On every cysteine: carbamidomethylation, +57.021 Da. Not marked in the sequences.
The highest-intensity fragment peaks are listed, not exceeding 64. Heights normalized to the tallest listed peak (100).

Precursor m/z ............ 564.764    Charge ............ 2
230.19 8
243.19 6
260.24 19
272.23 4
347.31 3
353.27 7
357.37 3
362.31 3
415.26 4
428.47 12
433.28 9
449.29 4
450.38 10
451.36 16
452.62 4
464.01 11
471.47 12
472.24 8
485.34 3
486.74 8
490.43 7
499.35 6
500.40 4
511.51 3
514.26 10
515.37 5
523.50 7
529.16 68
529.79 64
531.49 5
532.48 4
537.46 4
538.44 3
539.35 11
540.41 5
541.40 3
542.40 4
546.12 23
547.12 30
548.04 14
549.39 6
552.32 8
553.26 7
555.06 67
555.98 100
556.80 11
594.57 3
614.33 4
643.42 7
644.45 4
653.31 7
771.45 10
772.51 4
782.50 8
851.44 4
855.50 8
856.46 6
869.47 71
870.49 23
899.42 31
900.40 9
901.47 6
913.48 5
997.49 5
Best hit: MQSEYTELK
Match confidence: 99%
Chemical formula: C48H77N11O18S | Monoisotopic mass: 1127.5169 Da | Bonds covered: 4 of 8 | Residues whose order the peaks leave open: Y5-K9
Labelled peaks:
230.19 8 = unknown
243.19 6 = unknown
260.24 19 = y2 or b2
272.23 4 = unknown
347.31 3 = b3
353.27 7 = unknown
357.37 3 = unknown
362.31 3 = unknown
415.26 4 = unknown
428.47 12 = unknown
433.28 9 = unknown
449.29 4 = unknown
450.38 10 = unknown
451.36 16 = unknown
452.62 4 = unknown
464.01 11 = unknown
471.47 12 = unknown
472.24 8 = unknown
485.34 3 = unknown
486.74 8 = unknown
490.43 7 = unknown
499.35 6 = unknown
500.40 4 = unknown
511.51 3 = unknown
514.26 10 = unknown
515.37 5 = unknown
523.50 7 = unknown
529.16 68 = unknown
529.79 64 = unknown
531.49 5 = unknown
532.48 4 = unknown
537.46 4 = unknown
538.44 3 = unknown
539.35 11 = unknown
540.41 5 = unknown
541.40 3 = unknown
542.40 4 = unknown
546.12 23 = unknown
547.12 30 = unknown
548.04 14 = unknown
549.39 6 = unknown
552.32 8 = unknown
553.26 7 = unknown
555.06 67 = unknown
555.98 100 = prec-H2O(2+)
556.80 11 = unknown
594.57 3 = unknown
614.33 4 = unknown
643.42 7 = unknown
644.45 4 = unknown
653.31 7 = y5
771.45 10 = unknown
772.51 4 = unknown
782.50 8 = y6
851.44 4 = unknown
855.50 8 = unknown
856.46 6 = unknown
869.47 71 = y7
870.49 23 = y7+i
899.42 31 = unknown
900.40 9 = unknown
901.47 6 = unknown
913.48 5 = unknown
997.49 5 = y8

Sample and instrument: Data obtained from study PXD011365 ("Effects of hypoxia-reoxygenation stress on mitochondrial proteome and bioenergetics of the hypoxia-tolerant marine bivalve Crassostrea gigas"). The sample analysed here came from Magallana gigas. Recorded for this sample: material: gill mitochondria; extract: phosphoprotein-enriched mitochondrial proteins. The protease here was trypsin. Fragmentation: CID. Expect fragment mass errors of up to 0.5 m/z.